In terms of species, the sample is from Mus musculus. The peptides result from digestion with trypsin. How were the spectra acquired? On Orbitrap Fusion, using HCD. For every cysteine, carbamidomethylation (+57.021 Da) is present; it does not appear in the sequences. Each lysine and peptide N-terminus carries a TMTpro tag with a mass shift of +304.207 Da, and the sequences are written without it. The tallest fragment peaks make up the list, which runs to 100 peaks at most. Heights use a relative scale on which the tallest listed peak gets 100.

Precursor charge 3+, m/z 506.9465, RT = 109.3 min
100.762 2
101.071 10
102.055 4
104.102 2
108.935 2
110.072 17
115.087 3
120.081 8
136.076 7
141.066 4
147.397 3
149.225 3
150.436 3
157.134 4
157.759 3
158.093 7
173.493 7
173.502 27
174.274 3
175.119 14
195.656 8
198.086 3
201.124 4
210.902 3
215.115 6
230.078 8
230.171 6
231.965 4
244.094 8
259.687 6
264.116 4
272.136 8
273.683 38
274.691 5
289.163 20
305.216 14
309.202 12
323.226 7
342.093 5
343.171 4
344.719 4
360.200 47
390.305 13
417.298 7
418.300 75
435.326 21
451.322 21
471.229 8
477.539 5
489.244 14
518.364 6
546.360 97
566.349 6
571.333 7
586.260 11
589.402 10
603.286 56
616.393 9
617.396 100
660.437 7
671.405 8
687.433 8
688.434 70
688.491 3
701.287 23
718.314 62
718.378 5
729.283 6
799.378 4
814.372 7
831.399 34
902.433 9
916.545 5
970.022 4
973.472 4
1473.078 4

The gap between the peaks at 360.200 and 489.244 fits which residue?
Observed difference: 129.044. Matching residue: glutamate (E). Residue mass: 129.043.

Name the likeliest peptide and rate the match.
LQAALDNEAGGR
Confidence: 99%
Lower-ranked matches: nothing close

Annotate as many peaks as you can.
Imm-Q 101.071; Imm-E 102.055; y1-NH3 158.093; y1 175.119; y2-NH3 215.115; int DN 230.078; int NE 244.094; y3-NH3 272.136; y3 289.163; cleaved tag 305.216; y4-NH3 343.171; y4 360.200; a1 390.305; b1 418.300; y5-H2O 471.229; y5 489.244; a2 518.364; b2 546.360; y6-NH3 586.260; a3 589.402; y6 603.286; b3 617.396; a4 660.437; b4-NH3 671.405; b4 688.434; y7-NH3 701.287; y7 718.314; y8-NH3 814.372; y8 831.399; y9 902.433; b6 916.545; y10 973.472

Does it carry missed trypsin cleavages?
Count: 0.

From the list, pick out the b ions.
b1, b2, b3, b4 and b6.

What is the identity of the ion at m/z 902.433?
mz=902.433; ion=y9; description=the last 9 residues (ALDNEAGGR), charge 1+

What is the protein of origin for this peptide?
Heterogeneous nuclear ribonucleoprotein U (Hnrnpu, Q8VEK3), residues 38 to 49.